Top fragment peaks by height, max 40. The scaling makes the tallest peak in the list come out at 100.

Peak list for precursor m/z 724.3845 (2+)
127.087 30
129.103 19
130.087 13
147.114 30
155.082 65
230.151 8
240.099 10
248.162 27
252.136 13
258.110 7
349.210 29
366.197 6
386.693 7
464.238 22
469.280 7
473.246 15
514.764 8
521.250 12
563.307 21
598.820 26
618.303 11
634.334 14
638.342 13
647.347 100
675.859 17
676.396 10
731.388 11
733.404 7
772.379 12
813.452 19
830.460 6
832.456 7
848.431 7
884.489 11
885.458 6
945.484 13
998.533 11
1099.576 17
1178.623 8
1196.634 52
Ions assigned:
127.087  a2
129.103  y1-H2O
130.087  y1-NH3
147.114  y1
155.082  b2
230.151  y2-H2O
248.162  y2
252.136  b3
349.210  y3
386.693  b8 2+
464.238  y4
521.250  internal PTNAH
563.307  y5
598.820  y11 2+
618.303  internal PPTNAH
634.334  internal PTNAHI
638.342  y12-H2O 2+
647.347  y12 2+
675.859  y13 2+
676.396  y6
772.379  b8
813.452  y7
884.489  y8
885.458  b9
998.533  y9
1099.576  y10
1178.623  y11-H2O
1196.634  y11
What it could be:
* PGPPTNAHIVDTTK (0.99)
Modifications: none
Calculated mass: 1446.7467 Da
Error: +5.4 ppm
Bonds covered: 13 of 13
Species: Homo sapiens
Precursor neutral mass: 1446.754 Da

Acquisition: Material from Homo sapiens was analysed. The sample: clinical group: histologically normal; time: adult; material: heart; extract: basic reversed-phase peptide fractionation; method: basic reversed-phase fractionation, LTQ Orbitrap Velos; fraction: 18. Protein cleavage by trypsin. Fragmentation used: HCD.